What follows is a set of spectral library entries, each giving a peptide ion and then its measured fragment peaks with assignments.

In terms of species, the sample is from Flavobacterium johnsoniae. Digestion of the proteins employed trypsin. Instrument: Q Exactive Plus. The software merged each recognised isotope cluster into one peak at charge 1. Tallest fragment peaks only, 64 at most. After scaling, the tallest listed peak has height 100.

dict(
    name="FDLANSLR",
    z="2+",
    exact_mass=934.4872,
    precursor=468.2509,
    masses=np.array([788.420, 705.433, 694.373, 673.401, 664.363, 560.319, 506.297, 489.277, 401.216, 376.186, 375.232, 355.905, 343.234, 270.124, 263.103, 261.124, 244.165, 239.162, 235.108, 217.098, 201.123, 197.129, 187.145, 177.102, 175.119, 152.546, 147.113, 136.076, 130.086, 129.102, 120.081, 119.516, 111.117, 110.072, 109.101, 94.748, 89.016, 87.056, 86.097, 86.092, 84.081, 79.314, 78.804, 76.429, 72.081, 70.066, 69.319, 69.071]),
    heights=np.array([25, 3, 4, 40, 4, 35, 9, 21, 3, 4, 5, 3, 23, 6, 18, 4, 8, 3, 17, 9, 4, 10, 5, 3, 6, 3, 12, 14, 6, 9, 90, 3, 3, 3, 3, 3, 2, 5, 100, 3, 10, 3, 3, 4, 11, 10, 3, 4]),
    ion=["y7", "", "", "y6", "", "y5", "", "y4", "", "b3", "y3", "", "", "", "b2", "", "", "", "a2", "", "internal-SL", "", "", "", "y1", "", "", "", "", "", "Imm-F", "", "", "", "", "", "", "Imm-N", "Imm-L/I", "", "", "", "", "", "", "", "", ""]
)
Certainty: secure, 99%